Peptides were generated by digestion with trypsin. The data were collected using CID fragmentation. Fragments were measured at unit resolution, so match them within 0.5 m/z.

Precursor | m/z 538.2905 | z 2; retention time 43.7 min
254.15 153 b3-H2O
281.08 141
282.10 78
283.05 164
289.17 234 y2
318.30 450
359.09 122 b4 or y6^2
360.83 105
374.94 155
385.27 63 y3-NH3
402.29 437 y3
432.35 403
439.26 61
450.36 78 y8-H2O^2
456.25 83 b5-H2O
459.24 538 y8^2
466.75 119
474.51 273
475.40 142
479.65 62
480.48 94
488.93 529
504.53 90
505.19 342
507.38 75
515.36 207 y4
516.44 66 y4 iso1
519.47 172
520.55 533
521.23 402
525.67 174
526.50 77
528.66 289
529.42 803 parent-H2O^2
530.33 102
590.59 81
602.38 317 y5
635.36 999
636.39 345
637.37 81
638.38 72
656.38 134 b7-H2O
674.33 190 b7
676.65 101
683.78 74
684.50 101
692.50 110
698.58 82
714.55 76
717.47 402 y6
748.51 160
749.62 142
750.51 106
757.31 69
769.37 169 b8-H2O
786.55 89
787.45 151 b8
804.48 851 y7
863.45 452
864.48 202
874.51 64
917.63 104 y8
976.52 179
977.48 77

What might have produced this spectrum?
GTISDSILNR
Probability: 0.99

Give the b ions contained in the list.
b7 and b8.

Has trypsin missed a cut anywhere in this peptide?
There are none.

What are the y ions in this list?
y2, y3, y4, y5, y6, y7 and y8.